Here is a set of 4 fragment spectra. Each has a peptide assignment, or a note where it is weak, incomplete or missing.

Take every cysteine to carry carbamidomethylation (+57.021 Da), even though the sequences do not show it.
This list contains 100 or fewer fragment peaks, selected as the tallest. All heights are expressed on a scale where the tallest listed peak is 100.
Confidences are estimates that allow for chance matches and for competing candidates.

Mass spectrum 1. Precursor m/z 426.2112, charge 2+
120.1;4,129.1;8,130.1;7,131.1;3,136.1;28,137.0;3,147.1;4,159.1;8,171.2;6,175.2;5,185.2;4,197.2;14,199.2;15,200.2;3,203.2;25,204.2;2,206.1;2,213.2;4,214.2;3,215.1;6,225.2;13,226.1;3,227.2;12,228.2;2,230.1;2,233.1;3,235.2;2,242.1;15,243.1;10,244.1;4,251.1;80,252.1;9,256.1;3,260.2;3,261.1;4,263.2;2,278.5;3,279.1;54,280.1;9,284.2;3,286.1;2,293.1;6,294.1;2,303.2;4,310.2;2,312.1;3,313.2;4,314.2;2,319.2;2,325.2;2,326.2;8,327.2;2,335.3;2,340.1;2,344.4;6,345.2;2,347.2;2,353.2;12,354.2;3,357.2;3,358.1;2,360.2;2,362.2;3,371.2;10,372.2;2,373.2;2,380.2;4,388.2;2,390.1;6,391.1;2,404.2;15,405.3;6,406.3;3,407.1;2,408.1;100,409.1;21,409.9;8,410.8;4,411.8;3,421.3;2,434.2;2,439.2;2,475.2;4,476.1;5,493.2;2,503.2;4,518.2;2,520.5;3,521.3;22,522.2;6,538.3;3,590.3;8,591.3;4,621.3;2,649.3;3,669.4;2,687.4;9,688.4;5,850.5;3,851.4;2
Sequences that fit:
1) DYELQLA: likely, 70%
Peak labels: y2 at 203.2 | b2 at 279.1 | b3 at 408.1 | b4 at 521.3 | b5 at 649.3 | y2-18 at 185.2 | y3-18 at 313.2 | b2-18 at 261.1 | b3-18 at 390.1 | b4-18 at 503.2 | a2 at 251.1 | a3 at 380.2 | imm(Y) at 136.1 | b3-18+i at 391.1 | b3+i at 409.1 | b4+i at 522.2

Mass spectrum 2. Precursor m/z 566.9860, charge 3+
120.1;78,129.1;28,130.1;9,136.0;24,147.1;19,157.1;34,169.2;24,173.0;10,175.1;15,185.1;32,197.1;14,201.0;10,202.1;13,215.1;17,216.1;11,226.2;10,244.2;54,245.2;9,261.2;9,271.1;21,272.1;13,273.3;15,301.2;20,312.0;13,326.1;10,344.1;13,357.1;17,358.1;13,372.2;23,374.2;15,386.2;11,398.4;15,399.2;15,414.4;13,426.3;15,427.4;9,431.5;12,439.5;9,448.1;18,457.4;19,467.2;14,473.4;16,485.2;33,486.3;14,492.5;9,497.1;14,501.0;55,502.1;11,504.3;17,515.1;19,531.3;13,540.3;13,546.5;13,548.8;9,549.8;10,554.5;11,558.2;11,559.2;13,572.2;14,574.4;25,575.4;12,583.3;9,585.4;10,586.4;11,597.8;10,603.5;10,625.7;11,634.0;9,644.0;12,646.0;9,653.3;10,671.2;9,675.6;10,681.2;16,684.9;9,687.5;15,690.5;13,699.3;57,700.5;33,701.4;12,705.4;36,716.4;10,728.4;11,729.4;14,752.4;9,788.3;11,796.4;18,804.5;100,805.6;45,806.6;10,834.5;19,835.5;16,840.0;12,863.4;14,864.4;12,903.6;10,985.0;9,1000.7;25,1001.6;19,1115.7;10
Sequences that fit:
1) IASGGVVDPVNSVFLPK: near certain, 99%
Peak labels: y1 at 147.1 | y2 at 244.2 | y4 at 504.3 | y5 at 603.5 | y6 at 690.5 | y7 at 804.5 | y8 at 903.6 | y9 at 1000.7 | y9(2+) at 501.0 | y10 at 1115.7 | y10(2+) at 558.2 | b2 at 185.1 | b5 at 386.2 | b6 at 485.2 | b8 at 699.3 | b9 at 796.4 | b12(2+) at 548.8 | b15(2+) at 728.4 | y1-18 at 129.1 | y2-18 at 226.2 | y5-17 at 586.4 | y14-18(2+) at 705.4 | a2 at 157.1 | imm(F) at 120.1 | b6+i at 486.3 | b8+i at 700.5 | y7+i at 805.6 | y9+i at 1001.6

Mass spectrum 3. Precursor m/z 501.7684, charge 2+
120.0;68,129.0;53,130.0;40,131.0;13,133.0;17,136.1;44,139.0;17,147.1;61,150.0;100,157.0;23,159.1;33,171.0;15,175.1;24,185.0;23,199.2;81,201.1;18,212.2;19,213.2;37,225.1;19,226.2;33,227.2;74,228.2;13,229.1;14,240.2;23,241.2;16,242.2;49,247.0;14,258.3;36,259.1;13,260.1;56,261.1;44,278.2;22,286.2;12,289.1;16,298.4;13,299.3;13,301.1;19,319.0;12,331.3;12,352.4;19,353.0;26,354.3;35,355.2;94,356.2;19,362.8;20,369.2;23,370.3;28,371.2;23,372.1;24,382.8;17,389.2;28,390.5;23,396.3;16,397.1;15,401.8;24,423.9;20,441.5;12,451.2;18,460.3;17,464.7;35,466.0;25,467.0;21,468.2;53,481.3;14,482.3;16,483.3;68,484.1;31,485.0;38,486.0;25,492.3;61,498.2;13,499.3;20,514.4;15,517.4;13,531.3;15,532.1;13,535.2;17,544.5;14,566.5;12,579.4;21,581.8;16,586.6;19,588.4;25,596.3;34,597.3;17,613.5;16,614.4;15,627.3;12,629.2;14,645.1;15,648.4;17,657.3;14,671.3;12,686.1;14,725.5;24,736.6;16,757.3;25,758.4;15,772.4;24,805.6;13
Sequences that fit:
1) LLQLQEQM: near certain, 99%
Peak labels: y1 at 150.0 | y2 at 278.2 | y4 at 535.2 | b2 at 227.2 | b3 at 355.2 | b4 at 468.2 | b5 at 596.3 | y2-18 at 260.1 | b5-17 at 579.4 | a2 at 199.2 | b3+i at 356.2 | b5+i at 597.3

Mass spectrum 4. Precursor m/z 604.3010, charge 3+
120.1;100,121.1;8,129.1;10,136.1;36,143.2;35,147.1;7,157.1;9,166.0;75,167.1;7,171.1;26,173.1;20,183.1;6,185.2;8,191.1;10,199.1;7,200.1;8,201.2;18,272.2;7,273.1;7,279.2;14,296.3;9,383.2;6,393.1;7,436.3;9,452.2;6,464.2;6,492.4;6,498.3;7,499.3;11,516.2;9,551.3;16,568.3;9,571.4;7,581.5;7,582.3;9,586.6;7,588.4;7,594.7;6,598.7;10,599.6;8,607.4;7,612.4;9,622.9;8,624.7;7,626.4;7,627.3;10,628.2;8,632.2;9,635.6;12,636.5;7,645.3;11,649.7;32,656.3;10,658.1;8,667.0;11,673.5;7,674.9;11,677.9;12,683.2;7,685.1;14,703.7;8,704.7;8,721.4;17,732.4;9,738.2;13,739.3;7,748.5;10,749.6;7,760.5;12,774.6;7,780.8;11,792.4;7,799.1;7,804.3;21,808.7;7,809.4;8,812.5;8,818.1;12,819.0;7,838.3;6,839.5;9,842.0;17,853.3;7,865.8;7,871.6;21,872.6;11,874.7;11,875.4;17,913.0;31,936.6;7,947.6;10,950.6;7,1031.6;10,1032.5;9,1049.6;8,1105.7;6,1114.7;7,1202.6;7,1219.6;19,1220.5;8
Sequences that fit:
1) AVTGYNDPETGNIISLF: near certain, 99%
Peak labels: y1 at 166.0 | y2 at 279.2 | b2 at 171.1 | b3 at 272.2 | b5 at 492.4 | b7 at 721.4 | b9 at 947.6 | b12 at 1219.6 | b13(2+) at 667.0 | a2 at 143.2 | imm(F) at 120.1 | imm(Y) at 136.1 | b12+i at 1220.5

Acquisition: This one is from Homo sapiens. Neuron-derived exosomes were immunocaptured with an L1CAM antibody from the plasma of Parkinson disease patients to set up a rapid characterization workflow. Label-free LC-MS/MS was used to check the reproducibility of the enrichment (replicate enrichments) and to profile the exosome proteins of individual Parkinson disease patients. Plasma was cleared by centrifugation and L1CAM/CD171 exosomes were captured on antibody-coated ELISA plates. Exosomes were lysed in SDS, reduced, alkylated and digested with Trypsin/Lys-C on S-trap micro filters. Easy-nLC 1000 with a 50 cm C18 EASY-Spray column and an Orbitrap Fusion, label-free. Enzymatic digestion was performed using trypsin. Spectra were recorded on Orbitrap Fusion using HCD fragmentation. Fragment masses are of low resolution, good to about 0.5 m/z.